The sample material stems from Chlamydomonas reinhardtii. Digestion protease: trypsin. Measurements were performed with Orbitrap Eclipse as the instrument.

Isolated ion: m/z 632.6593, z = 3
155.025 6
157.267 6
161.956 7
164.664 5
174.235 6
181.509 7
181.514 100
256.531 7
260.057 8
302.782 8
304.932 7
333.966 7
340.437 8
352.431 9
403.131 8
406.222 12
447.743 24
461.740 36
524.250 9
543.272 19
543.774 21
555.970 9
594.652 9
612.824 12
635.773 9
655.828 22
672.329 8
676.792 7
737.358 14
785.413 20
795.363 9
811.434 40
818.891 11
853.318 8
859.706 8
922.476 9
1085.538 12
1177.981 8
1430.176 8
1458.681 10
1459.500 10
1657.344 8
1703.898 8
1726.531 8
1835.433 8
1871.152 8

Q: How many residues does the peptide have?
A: It has 15 residues.

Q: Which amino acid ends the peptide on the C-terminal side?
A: Lysine, written K.

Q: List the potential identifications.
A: DGTRIELHYPQYYIK
Match probability: 99%

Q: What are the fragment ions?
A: 811.434 (y(6)), 406.222 (y(6)²⁺), 612.824 (y(9)²⁺), 672.329 (b(6)), 785.413 (b(7)), 922.476 (b(8)), 461.740 (b(8)²⁺), 1085.538 (b(9)), 543.272 (b(9)²⁺), 655.828 (b(11)²⁺), 737.358 (b(12)²⁺), 818.891 (b(13)²⁺), 543.774 (b(9)²⁺ M+1)

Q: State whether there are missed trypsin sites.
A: It contains 1, located after R4.